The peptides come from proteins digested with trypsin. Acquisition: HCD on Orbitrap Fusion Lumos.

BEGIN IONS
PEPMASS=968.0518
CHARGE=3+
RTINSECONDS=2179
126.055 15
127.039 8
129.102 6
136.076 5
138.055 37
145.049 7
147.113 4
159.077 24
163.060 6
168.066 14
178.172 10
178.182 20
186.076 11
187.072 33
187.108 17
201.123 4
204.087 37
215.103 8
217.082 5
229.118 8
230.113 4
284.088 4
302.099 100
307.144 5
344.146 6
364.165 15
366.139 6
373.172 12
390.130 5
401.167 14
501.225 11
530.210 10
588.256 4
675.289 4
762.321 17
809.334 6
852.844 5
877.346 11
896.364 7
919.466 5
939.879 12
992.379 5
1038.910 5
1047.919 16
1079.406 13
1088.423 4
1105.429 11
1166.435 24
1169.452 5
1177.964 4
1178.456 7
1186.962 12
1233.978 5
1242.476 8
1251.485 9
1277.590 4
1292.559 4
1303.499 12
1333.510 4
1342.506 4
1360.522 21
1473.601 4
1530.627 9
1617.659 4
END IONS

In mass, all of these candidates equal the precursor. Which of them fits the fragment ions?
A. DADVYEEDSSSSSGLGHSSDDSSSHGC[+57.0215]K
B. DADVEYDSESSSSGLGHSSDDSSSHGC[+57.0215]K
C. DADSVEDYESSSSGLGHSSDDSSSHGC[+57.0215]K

Candidate B. Matched b and y ions: 25 for A, 28 for B and 22 for C.

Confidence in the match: 99%
Assignments: 302.099 -> b3, 187.072 -> b2, 159.077 -> a2, 1166.435 -> y11, 1360.522 -> y13, 187.108 -> internal DV-CO, 762.321 -> y7, 1047.919 -> y21 2+, 364.165 -> y3, 401.167 -> b4, 1079.406 -> y10, 1303.499 -> y12, 373.172 -> a4, 1186.962 -> y23 2+, 939.879 -> y19 2+, 877.346 -> y8, 501.225 -> y4, 1105.429 -> y22 2+, 530.210 -> b5, 1251.485 -> y24 2+, 1530.627 -> y15, 229.118 -> internal VE, 215.103 -> internal DV, 1242.476 -> y24-H2O 2+, 1178.456 -> y23-NH3 2+, 896.364 -> y18 2+, 129.102 -> y1-H2O, 344.146 -> internal DVE, 809.334 -> y16 2+, 136.076 -> imm. Y, 1038.910 -> y21-H2O 2+, 307.144 -> y2, 992.379 -> y9, 217.082 -> internal SE, 852.844 -> y17 2+, 1473.601 -> y14, 588.256 -> y5, 1617.659 -> y16, 675.289 -> y6, 201.123 -> internal VE-CO, 284.088 -> b3-H2O, 1342.506 -> y13-H2O, 1177.964 -> y23-H2O 2+, 147.113 -> y1